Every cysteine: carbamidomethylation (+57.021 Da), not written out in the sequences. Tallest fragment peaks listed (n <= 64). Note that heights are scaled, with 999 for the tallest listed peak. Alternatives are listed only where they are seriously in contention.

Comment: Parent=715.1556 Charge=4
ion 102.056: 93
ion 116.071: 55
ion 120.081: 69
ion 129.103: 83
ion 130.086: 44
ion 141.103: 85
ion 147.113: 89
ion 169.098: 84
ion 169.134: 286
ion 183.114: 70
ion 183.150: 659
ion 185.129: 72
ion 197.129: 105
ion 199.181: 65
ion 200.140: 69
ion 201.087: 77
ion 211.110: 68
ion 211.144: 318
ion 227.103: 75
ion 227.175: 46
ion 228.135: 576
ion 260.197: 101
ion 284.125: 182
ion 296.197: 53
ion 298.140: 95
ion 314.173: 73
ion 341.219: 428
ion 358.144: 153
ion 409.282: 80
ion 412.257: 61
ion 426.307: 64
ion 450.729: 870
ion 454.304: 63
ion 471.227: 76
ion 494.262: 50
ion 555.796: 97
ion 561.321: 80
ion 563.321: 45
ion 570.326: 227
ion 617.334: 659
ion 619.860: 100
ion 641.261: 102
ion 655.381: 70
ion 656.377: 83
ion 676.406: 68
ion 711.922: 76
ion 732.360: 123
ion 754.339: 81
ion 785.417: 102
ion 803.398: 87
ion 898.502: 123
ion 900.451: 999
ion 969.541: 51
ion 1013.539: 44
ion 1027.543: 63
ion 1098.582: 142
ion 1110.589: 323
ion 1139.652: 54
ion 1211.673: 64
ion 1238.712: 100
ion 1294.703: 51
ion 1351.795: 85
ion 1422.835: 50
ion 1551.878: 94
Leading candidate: LNLIAELESRVLAEPVPLPADPMELK
Chance of being right: 0.99
Modifications: none
Elemental formula: C129H217N31O39S
Theoretical neutral mass: 2856.5671 Da
Precursor mass error: +9.2 ppm
Share of listed intensity explained: 88%
From protein: Surfeit locus protein 1 (SURF1, Q15526)
Residues: 88-113
Observed mass: 2856.593 Da
Fragment assignments:
102.056 → immonium E
129.103 → y1-H2O
130.086 → y1-NH3
141.103 → int PA-CO
147.113 → y1
169.098 → int PA
169.134 → int PV-CO
183.150 → int PL-CO
185.129 → int IA
197.129 → int PV
199.181 → int LI-CO
200.140 → a2
201.087 → int AE
211.110 → b2-NH3
211.144 → int PL
227.103 → int EP
227.175 → int LI
228.135 → b2
260.197 → y2
284.125 → int PAD
298.140 → int AEP
314.173 → int IAE
341.219 → b3
358.144 → int PME
412.257 → int NLIA
426.307 → a4
450.729 → y8++
454.304 → b4
471.227 → int PMEL
494.262 → int PLPAD
555.796 → y10++
561.321 → b10-H2O++
570.326 → b10++
617.334 → y5
619.860 → b11++
641.261 → int PADPME
676.406 → b12++
711.922 → b13++
732.360 → y6
803.398 → y7
900.451 → y8
1013.539 → y9
1110.589 → y10
1139.652 → b10
1238.712 → b11
1351.795 → b12
1422.835 → b13
1551.878 → b14

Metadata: The sample under study is from Homo sapiens. Experimental condition: method: Q Exactive, LC-MS/MS. Cleavage enzyme: trypsin. MS/MS fragmentation: HCD.